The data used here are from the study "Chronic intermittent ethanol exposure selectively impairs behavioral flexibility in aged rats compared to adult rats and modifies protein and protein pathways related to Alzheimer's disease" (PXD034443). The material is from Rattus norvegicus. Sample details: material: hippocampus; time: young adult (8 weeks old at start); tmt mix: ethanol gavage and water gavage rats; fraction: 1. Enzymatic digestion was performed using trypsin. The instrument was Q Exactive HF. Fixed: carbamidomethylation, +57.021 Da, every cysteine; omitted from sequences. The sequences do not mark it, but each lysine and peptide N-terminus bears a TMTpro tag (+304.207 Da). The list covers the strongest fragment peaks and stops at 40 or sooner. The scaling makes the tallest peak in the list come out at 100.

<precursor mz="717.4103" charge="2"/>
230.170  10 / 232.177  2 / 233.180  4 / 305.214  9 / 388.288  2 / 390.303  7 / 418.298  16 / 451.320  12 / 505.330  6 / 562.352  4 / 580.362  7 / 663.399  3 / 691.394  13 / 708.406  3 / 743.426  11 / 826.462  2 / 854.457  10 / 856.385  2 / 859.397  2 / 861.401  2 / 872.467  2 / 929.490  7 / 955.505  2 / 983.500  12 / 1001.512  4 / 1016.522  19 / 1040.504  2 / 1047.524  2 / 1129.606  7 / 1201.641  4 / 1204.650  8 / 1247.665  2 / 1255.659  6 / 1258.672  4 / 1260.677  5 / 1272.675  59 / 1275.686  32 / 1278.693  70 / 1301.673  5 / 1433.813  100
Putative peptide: LSGEYEK (confidence 98%)
Chemical formula: C52[13C]14H106N10[15N]4O20 | Theoretical neutral mass: 1432.8059 Da | Precursor error: +0.1 ppm | Bonds covered: 6 of 6 | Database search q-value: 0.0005 | From protein: Heat shock 70 kDa protein 4 (Hspa4, O88600) | Residues: 632-638
Ions assigned:
  1433.813 precursor
  1016.522 y(6)
  418.298 b(1)
  691.394 b(4)
  983.500 b(6)
  451.320 y(1)
  743.426 y(3)
  854.457 b(5)
  305.214 intact tag
  390.303 a(1)
  580.362 y(2)
  929.490 y(5)
  505.330 b(2)
  562.352 b(3)
  708.406 precursor-H2O 2+
  663.399 a(4)
  826.462 a(5)
  872.467 y(4)
  955.505 a(6)